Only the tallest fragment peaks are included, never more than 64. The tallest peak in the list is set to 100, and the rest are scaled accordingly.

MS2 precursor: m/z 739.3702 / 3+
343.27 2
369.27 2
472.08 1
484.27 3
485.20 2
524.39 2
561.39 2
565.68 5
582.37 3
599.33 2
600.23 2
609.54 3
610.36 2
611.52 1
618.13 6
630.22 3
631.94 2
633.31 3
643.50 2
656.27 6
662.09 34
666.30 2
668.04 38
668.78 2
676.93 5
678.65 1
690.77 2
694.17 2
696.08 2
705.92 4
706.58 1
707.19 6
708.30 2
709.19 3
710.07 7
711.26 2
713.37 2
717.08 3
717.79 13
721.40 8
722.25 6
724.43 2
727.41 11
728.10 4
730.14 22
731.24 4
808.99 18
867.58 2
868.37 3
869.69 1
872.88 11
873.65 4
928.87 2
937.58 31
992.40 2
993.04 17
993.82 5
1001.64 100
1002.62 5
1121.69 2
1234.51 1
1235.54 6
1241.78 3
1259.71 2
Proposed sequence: TIQEQYTSGLVTEGERYNK
How sure: firm, 99%
Monoisotopic mass: 2215.0757 Da
Precursor mass error: +5.9 ppm
Share of listed intensity explained: 48%
Bonds covered: 8 of 18
From protein: DNA-directed RNA polymerase subunit beta' (rpoC, A0A1E7YXM4)
Species: Acidithiobacillus caldus
Precursor neutral mass: 2215.089 Da
Stretches of unproven order: T1-I2, G9-L10, V11-K19
Explained peaks:
343.27 2 n/a
369.27 2 n/a
472.08 1 n/a
484.27 3 n/a
485.20 2 n/a
524.39 2 n/a
561.39 2 b10^2+
565.68 5 n/a
582.37 3 n/a
599.33 2 n/a
600.23 2 n/a
609.54 3 n/a
610.36 2 n/a
611.52 1 n/a
618.13 6 n/a
630.22 3 n/a
631.94 2 n/a
633.31 3 y11^2+
643.50 2 n/a
656.27 6 n/a
662.09 34 n/a
666.30 2 n/a
668.04 38 y17^3+ or y12-18^2+
668.78 2 n/a
676.93 5 y12^2+
678.65 1 n/a
690.77 2 n/a
694.17 2 n/a
696.08 2 n/a
705.92 4 n/a
706.58 1 n/a
707.19 6 n/a
708.30 2 n/a
709.19 3 n/a
710.07 7 n/a
711.26 2 n/a
713.37 2 n/a
717.08 3 n/a
717.79 13 n/a
721.40 8 n/a
722.25 6 n/a
724.43 2 n/a
727.41 11 y13^2+
728.10 4 n/a
730.14 22 n/a
731.24 4 n/a
808.99 18 y14^2+
867.58 2 n/a
868.37 3 n/a
869.69 1 n/a
872.88 11 y15^2+
873.65 4 n/a
928.87 2 n/a
937.58 31 y16^2+
992.40 2 n/a
993.04 17 n/a
993.82 5 n/a
1001.64 100 y17^2+
1002.62 5 n/a
1121.69 2 b10
1234.51 1 n/a
1235.54 6 n/a
1241.78 3 n/a
1259.71 2 n/a

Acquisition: Sample origin: Acidithiobacillus caldus. Conditions of this sample: strain: DSM 8584; genome: GCF_000175575.2; setting: axenic continuous culture, 38 °C; medium: Mackintosh basal salt medium with 5 mM potassium tetrathionate, pH 2.0. The protease here was trypsin. Which instrument and fragmentation? LTQ Orbitrap Elite and CID. Fragment tolerance: 0.5 m/z.